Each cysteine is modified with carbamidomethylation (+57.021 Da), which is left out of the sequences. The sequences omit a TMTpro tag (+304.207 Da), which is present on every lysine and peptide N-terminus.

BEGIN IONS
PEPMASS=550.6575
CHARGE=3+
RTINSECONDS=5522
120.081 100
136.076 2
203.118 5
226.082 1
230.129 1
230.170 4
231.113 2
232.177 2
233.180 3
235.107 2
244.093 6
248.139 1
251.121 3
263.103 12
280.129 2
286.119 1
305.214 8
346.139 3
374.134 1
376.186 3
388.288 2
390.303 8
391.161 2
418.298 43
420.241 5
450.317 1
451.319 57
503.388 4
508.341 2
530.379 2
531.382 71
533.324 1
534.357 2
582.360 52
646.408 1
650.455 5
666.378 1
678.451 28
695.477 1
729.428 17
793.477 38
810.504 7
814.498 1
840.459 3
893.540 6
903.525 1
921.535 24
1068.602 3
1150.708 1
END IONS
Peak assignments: [(451.319, "y1 +K"), (582.360, "y2 +M"), (729.428, "y3 +F"), (418.298, "b1 +L"), (531.382, "b2 +L"), (678.451, "b3 +F"), (793.477, "b4 +D"), (921.535, "b5 +Q"), (1068.602, "b6 +F"), (840.459, "y4-NH3"), (903.525, "b5-H2O"), (390.303, "a1"), (503.388, "a2"), (650.455, "a3"), (893.540, "a5"), (235.107, "FD-CO internal"), (244.093, "DQ internal"), (263.103, "FD internal"), (376.186, "LFD internal"), (391.161, "FDQ internal"), (120.081, "Imm-F"), (305.214, "cleaved tag")]
What it could be:
  LLFDQFMK (confident)
Molecular formula: C66[13C]14H126N12[15N]4O18S
Monoisotopic mass: 1648.9508 Da
Protein: Acyl-coenzyme A thioesterase THEM4 (Them4, Q566R0)
Position in protein: 50-57
Measured neutral mass: 1648.951 Da
Order not fixed by the main ion series: none

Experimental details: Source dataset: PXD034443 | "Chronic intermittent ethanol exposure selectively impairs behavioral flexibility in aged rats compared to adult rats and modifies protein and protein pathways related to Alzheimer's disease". This sample is of Rattus norvegicus origin. Sample conditions: material: hippocampus; time: aged (70 weeks old at start); tmt mix: ethanol gavage and water gavage rats; fraction: 21. Digest: trypsin. Data were collected on Q Exactive HF.